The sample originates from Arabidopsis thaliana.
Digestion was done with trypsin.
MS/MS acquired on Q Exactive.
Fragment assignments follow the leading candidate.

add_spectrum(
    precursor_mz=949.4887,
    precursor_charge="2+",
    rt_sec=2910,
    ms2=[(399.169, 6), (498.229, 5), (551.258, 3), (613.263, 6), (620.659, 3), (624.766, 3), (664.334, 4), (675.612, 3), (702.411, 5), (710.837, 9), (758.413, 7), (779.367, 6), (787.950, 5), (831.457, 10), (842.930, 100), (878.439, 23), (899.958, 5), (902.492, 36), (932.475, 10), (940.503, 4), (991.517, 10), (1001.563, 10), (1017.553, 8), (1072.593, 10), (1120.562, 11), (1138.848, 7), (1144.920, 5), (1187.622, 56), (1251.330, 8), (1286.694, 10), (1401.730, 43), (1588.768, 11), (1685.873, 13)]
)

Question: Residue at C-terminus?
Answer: Lysine, written K.

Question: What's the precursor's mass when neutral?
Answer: (m/z − 1.00728) × 2 = 1896.963 Da.

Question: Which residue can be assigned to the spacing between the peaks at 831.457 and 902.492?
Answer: The residue matching the gap of 71.035 is alanine (A), residue mass 71.037.

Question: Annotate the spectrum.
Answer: 399.169 = internal PWD, 613.263 = internal PWDVD, 702.411 = y7, 831.457 = y8, 842.930 = y16(2+), 899.958 = y17(2+), 902.492 = y9, 1001.563 = y10, 1072.593 = y11, 1187.622 = y12, 1286.694 = y13, 1401.730 = y14

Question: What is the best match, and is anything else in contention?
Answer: VNPWDVDAVAEAVNSALK
Confidence: 99%

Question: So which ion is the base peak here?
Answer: Identity of m/z 842.930: y16(2+) - the last 16 residues (PWDVDAVAEAVNSALK), charge 2+.

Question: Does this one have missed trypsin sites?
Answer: No.

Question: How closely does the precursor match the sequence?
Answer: m/z calculated: 949.4863. Resulting error: +2.5 ppm.

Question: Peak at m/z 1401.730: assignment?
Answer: Identity of m/z 1401.730: y14 - the last 14 residues (DVDAVAEAVNSALK), charge 1+.